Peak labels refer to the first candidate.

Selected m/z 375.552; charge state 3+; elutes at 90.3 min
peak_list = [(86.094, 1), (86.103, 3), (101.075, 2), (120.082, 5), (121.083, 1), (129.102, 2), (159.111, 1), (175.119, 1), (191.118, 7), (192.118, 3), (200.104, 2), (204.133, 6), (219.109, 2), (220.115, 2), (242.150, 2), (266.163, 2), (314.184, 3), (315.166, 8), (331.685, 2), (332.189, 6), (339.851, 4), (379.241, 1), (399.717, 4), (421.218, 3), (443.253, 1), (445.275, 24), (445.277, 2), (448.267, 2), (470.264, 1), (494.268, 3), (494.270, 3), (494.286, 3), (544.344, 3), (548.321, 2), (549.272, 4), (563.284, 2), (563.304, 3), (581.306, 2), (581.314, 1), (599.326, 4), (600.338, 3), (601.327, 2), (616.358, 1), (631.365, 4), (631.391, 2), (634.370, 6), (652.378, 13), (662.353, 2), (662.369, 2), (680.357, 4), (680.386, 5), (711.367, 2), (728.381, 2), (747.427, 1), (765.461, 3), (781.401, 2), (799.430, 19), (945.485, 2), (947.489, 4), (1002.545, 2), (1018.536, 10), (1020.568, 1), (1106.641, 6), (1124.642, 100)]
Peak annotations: Imm-L/I 86.09, y1-H2O 129.10, y2 204.13, b2 266.16, y3-NH3 315.17, b6-H2O^2 331.69, y3 332.19, b3 379.24, y4 445.28, b4 494.27, y9^2 494.29, y5 544.34, b5-H2O 563.28, b5 581.31, y6 631.37, a6 652.38, b6-H2O 662.37, b6 680.39, y7-H2O 728.38, precursor 1124.64
Best hit: HKIDSVIQGK
Estimated confidence: 0.99
Monoisotopic mass: 1123.6350 Da
Share of listed intensity explained: 51%
Backbone bonds with an ion: 8 of 9

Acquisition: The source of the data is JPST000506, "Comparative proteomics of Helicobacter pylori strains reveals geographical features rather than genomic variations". Sample conditions: organism: Helicobacter pylori. The protease used was trypsin.